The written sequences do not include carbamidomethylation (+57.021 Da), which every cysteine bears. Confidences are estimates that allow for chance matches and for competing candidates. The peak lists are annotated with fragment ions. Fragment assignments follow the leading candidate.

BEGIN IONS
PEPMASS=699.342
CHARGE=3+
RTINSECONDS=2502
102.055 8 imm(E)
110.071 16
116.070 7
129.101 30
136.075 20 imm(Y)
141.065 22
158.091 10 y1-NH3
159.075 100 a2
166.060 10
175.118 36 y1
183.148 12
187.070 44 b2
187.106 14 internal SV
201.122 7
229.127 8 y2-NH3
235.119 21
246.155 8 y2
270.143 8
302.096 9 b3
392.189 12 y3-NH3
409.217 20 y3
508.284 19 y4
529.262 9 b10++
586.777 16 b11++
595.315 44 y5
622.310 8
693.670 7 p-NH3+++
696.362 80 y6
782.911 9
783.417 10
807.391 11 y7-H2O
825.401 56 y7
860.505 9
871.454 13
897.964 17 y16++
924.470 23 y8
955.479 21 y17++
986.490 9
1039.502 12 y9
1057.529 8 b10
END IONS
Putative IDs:
1) DADGTLRKAEDVETSVYAR	99%
Chemical formula: C87H142N26O34
Monoisotopic mass: 2095.0182 Da
Matched intensity: 76%
Backbone bonds with an ion: 11 of 18
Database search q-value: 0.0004
Organism: Streptomyces coelicolor
Stretches of unproven order: D1-A2, G4-E10

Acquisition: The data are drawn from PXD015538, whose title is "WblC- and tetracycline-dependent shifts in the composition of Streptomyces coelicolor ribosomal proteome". The biological material was derived from Streptomyces coelicolor A3(2). Conditions of this sample: strain: A3(2); material: 70S ribosome fraction; genotype: wblC deletion mutant; treatment: tetracycline; dose: 0.25 µg/ml; time: 2 h. The protease here was trypsin. Fragmentation: HCD; instrument: Q Exactive.